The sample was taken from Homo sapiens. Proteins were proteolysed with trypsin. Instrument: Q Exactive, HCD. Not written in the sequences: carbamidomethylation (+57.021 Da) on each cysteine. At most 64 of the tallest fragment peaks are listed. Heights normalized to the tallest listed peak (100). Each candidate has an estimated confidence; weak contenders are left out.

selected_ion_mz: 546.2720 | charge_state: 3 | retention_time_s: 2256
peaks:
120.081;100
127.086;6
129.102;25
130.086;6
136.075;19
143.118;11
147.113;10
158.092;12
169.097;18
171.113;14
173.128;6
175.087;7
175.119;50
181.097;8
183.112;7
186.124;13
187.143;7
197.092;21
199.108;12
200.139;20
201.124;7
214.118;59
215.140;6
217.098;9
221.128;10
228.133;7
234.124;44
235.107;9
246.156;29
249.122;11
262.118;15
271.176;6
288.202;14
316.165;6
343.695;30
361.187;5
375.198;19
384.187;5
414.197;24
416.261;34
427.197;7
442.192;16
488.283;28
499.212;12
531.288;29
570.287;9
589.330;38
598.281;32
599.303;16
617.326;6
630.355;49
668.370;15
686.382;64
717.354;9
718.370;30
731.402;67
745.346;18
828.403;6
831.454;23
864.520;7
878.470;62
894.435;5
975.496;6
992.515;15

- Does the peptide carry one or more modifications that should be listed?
  No, none.

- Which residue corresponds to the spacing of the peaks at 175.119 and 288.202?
  gap=113.083; residue=leucine or isoleucine (L/I); residue mass=113.084

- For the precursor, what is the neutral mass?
  (m/z − 1.00728) × 3 = 1635.794 Da.

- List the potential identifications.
  QVFELTDQVCELR
Match confidence: 0.98

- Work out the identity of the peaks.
  120.081: immonium F; 158.092: y(1)-NH3+; 175.119: y(1)+; 200.139: a(2)+; 228.133: b(2)+; 271.176: y(2)-NH3+; 288.202: y(2)+; 375.198: b(3)+; 589.330: a(5)+; 617.326: b(5)+; 718.370: b(6)+
Likely also present: VNFTVDQIR, charge 2, m/z 546.30; its peaks: 214.118: b(2)+; 361.187: b(3)+; 416.261: y(3)+; 531.288: y(4)+; 630.355: y(5)+; 731.402: y(6)+; 878.470: y(7)+; 992.515: y(8)+